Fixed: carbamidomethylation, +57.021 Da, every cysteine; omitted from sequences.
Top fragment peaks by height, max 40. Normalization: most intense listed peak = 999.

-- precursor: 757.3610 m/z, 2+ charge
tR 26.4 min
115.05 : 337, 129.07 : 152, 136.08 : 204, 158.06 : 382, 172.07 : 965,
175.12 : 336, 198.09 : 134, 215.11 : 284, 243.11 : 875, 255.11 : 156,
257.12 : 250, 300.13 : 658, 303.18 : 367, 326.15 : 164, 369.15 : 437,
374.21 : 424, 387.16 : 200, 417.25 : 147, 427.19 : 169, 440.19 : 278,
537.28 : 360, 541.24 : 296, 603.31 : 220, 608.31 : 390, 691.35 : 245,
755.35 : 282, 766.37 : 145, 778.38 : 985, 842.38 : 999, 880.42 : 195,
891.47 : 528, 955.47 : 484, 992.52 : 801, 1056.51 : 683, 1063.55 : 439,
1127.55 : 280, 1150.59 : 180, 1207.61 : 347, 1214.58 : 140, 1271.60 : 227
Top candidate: [Carbamyl]-AGAGSATLSM[Oxidation]AYAGAR
Assignment confidence: probable, 90%
Modifications: carbamylation on the N-terminus and oxidation on M10; Molecular formula: C61H100N20O23S; Mass error: +5.5 ppm; Intensity explained: 87%; Bonds covered: 14 of 15; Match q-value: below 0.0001; Protein: Malate dehydrogenase, mitochondrial (Mdh2, P08249); Protein positions: 242-257; Taxon: Mus musculus; Observed mass: 1512.707 Da; Order not fixed by the main ion series: G14-A15
Peak assignments:
* 115.05 = b1
* 129.07 = GA internal
* 136.08 = Y immonium
* 172.07 = b2
* 175.12 = y1
* 215.11 = a3
* 243.11 = b3
* 300.13 = b4
* 303.18 = y3
* 369.15 = b5-H2O
* 374.21 = y4
* 387.16 = b5
* 440.19 = b6-H2O
* 537.28 = y5
* 541.24 = b7-H2O
* 608.31 = y6
* 691.35 = y7-CH4SO
* 755.35 = y7
* 778.38 = y8-CH4SO
* 842.38 = y8
* 891.47 = y9-CH4SO
* 955.47 = y9
* 992.52 = y10-CH4SO
* 1056.51 = y10
* 1063.55 = y11-CH4SO
* 1127.55 = y11
* 1150.59 = y12-CH4SO
* 1207.61 = y13-CH4SO
* 1214.58 = y12
* 1271.60 = y13

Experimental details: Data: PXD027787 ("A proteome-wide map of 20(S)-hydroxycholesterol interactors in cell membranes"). This sample is of Mus musculus origin. Sample details: strain: NIH3T3; material: cell lysate; extract: biotinylated 20(S)-hydroxycholesterol probe pulldown. Protease used: trypsin. Fragmentation | HCD.